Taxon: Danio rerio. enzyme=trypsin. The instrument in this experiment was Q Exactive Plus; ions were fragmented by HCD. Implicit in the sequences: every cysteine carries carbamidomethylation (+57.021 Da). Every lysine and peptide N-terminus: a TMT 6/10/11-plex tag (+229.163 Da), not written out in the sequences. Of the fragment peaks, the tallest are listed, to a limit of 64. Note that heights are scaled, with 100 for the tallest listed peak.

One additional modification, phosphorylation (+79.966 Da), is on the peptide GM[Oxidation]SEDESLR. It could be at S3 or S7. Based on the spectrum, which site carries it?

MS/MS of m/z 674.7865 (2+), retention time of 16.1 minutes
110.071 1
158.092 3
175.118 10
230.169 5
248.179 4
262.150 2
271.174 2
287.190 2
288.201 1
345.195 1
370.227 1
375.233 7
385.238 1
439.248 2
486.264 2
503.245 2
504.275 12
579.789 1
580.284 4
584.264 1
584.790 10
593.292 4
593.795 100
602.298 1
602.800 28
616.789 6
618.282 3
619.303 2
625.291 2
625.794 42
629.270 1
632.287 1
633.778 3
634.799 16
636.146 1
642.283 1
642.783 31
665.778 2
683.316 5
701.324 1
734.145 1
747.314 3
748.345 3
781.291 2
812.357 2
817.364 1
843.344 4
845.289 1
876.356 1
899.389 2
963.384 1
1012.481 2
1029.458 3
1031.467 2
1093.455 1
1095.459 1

Modified at S3: GM[Oxidation]S[Phospho]EDESLR. y3 at 375.233, y4 at 504.275 and y6 at 748.345: consistent with S3, not with S7.

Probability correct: 99%
Fragment assignments:
175.118 → y1 +R
288.201 → y2 +L
375.233 → y3 +S
504.275 → y4 +E
619.303 → y5 +D
748.345 → y6 +E
287.190 → b1 +G
845.289 → b5
158.092 → y1-NH3
271.174 → y2-NH3
486.264 → y4-H2O
817.364 → y7-H3PO4
370.227 → b2-CH4SO
503.245 → b3-H3PO4
632.287 → b4-H3PO4
747.314 → b5-H3PO4
781.291 → b5-CH4SO
876.356 → b6-H3PO4
963.384 → b7-H3PO4
625.794 → precursor-H3PO4^2
642.783 → precursor-CH4SO^2
665.778 → precursor-H2O^2
230.169 → whole tag